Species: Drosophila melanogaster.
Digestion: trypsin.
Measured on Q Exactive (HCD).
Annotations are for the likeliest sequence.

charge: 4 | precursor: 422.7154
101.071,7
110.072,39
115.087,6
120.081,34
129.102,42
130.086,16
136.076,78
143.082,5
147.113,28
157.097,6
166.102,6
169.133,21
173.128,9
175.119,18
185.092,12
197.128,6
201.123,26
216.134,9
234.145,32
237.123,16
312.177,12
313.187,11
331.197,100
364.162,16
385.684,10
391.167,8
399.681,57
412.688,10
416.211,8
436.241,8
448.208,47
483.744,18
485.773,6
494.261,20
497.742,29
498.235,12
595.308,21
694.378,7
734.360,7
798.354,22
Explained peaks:
immonium Q: 101.071
immonium H: 110.072
y1-H2O: 129.102
y1-NH3: 130.086
immonium Y: 136.076
y1: 147.113
y3-H2O++: 157.097
y3++: 166.102
internal PV-CO: 169.133
internal VT-CO: 173.128
internal PS: 185.092
internal PV: 197.128
internal VT: 201.123
y2-H2O: 216.134
y2: 234.145
y3-H2O: 313.187
y3: 331.197
b6++: 364.162
b7-NH3++: 391.167
b7++: 399.681
b8++: 448.208
y4: 494.261
b9++: 497.742
y5: 595.308
y6: 694.378
b7-CH4SO: 734.360
b7: 798.354
Possible peptides: {"KEM(ox)HGQAPVVTYPSK": "almost certain, 99%"}
Modifications: oxidation on M3
Chemical formula: C74H118N20O23S
Precursor mass error: -4.4 ppm
Share of listed intensity explained: 81%
Bond coverage: 9 of 14
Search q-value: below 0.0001
Source protein: Cleavage and polyadenylation specificity factor subunit 6 (Cpsf6, Q9VSH4)
Taxon: Drosophila melanogaster
Observed mass: 1686.832 Da
Residues whose order the peaks leave open: K1-Q6